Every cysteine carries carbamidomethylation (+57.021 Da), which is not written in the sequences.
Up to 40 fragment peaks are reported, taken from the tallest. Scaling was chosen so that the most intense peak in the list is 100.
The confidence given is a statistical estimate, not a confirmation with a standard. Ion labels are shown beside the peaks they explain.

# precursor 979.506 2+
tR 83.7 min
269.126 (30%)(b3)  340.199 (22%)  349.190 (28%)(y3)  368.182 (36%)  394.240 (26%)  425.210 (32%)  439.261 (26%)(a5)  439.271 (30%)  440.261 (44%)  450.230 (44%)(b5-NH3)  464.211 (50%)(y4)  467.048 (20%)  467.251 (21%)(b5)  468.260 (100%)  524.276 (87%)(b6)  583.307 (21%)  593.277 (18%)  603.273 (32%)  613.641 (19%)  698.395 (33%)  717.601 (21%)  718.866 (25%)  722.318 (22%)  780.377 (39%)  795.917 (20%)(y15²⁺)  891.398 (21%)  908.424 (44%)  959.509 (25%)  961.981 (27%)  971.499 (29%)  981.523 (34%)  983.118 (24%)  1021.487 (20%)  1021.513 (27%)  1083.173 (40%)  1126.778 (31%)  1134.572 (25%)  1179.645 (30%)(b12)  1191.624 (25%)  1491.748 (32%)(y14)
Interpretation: GPNVVGPFGLLQPFADAMK 90%
Mods: none
Elemental formula: C91H140N22O24S
Share of listed intensity explained: 29%
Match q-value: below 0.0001
Observed mass: 1956.997 Da

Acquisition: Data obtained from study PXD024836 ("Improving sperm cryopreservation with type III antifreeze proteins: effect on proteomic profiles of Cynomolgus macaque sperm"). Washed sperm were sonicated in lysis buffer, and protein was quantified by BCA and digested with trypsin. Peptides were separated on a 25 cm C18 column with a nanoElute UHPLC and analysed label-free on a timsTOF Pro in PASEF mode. Sample conditions: organism: Macaca fascicularis; material: sperm. The protease used was trypsin. MS used: timsTOF Pro.